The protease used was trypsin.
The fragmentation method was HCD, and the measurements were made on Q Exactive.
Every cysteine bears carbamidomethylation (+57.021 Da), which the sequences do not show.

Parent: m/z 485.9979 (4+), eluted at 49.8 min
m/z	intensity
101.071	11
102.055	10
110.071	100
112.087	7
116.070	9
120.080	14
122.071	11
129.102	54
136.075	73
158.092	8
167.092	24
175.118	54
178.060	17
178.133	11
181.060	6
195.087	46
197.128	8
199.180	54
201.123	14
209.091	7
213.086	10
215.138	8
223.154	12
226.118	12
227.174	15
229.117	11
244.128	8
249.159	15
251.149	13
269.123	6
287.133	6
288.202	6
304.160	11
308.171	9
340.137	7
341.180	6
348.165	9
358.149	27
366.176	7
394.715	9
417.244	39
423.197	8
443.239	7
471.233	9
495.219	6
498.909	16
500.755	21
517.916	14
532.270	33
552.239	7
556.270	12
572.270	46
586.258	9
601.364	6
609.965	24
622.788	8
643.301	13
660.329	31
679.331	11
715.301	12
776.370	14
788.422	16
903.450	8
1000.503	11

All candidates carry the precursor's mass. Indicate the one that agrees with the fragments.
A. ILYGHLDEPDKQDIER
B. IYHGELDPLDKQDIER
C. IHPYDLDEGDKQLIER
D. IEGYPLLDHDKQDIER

ILYGHLDEPDKQDIER, labeled A. Counting the matched b and y ions gives 19 for A, 10 for B, 5 for C and 9 for D.

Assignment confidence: firm, 99%
Peak assignments:
175.118,y1 +R
304.160,y2 +E
417.244,y3 +I
532.270,y4 +D
660.329,y5 +Q
788.422,y6 +K
394.715,y6++
903.450,y7 +D
1000.503,y8 +P
500.755,y8++
622.788,y10++ +DE
679.331,y11++ +L
498.909,y12+++ +H
776.370,y13++ +G
517.916,y13+++
572.270,y14+++ +Y
609.965,y15+++ +L
227.174,b2 +IL
471.233,b8++
158.092,y1-NH3
287.133,y2-NH3
643.301,y5-NH3
556.270,y9-H2O++
199.180,a2
167.092,internal GH-CO
195.087,internal GH
201.123,internal LD-CO
213.086,internal PD
223.154,internal HL-CO
229.117,internal LD
244.128,internal DK
251.149,internal HL
308.171,internal GHL
341.180,internal PDK
358.149,internal YGH
366.176,internal HLD
423.197,internal GHLD
495.219,internal HLDE
101.071,imm. Q
102.055,imm. E
110.071,imm. H
112.087,imm. R-NH3
136.075,imm. Y